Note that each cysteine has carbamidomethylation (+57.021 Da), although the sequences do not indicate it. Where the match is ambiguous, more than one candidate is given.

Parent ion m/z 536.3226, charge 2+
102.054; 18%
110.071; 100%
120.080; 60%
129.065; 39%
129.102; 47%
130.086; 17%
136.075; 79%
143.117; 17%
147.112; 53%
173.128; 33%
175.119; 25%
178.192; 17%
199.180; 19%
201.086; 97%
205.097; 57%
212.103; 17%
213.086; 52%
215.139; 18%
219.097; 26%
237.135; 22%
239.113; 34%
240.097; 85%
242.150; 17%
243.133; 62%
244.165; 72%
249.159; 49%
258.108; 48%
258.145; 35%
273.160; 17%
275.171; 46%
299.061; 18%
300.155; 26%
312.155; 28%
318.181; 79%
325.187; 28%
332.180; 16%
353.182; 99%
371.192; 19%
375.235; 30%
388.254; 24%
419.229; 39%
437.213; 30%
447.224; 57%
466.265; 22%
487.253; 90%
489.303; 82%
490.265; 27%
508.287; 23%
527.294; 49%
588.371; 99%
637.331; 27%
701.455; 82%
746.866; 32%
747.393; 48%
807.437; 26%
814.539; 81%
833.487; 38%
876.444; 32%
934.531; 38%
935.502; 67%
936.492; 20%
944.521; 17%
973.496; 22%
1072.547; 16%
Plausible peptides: {"EQLLVTIQK": 0.99}
Modified residues: none | Error: -2.7 ppm | Share of listed intensity explained: 32% | Bonds covered: 7 of 8 | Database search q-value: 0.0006 | Protein: Transient receptor potential cation channel subfamily M member 1 (TRPM1, Q7Z4N2) | Protein positions: 308-316 | Protein's organism: Homo sapiens | Order not shown by the fragments: E1-Q2
Annotation: 588.371 y5, 353.182 b3-18, 240.097 b2-18, 701.455 y6, 489.303 y4, 814.539 y7, 147.112 y1, 258.108 b2, 129.102 y1-18, 275.171 y2, 258.145 y2-17, 388.254 y3, 466.265 b4-18, 371.192 b3, 102.054 a1, 130.086 y1-17

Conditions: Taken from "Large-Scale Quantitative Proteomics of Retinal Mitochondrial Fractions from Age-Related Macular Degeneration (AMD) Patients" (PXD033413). Sample origin: Homo sapiens. Sample details: material: retinal pigment epithelium, organelle-enriched fraction; clinical group: no AMD (Minnesota Grading System stage 1). Cleaved with trypsin. Instrument = Orbitrap Fusion Lumos.